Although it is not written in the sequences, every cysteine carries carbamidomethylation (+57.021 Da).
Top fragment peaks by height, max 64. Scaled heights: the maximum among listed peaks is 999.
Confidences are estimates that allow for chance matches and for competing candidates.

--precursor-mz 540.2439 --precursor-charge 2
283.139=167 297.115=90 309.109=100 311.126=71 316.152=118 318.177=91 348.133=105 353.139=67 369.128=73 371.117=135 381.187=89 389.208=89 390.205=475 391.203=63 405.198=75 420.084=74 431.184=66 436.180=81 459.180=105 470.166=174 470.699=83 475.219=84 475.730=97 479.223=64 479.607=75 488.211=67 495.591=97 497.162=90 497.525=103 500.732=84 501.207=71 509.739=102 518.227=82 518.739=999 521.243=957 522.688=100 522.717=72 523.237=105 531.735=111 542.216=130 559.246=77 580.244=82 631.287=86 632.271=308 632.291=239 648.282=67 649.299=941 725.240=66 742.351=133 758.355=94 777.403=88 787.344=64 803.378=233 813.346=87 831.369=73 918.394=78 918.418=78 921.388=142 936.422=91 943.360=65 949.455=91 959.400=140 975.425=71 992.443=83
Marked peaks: no ion series assigned
Hits: none found
Precursor neutral mass: 1078.473 Da

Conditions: Sample conditions: organism: Macaca fascicularis; material: sperm. Digestion: trypsin. Measured on timsTOF Pro.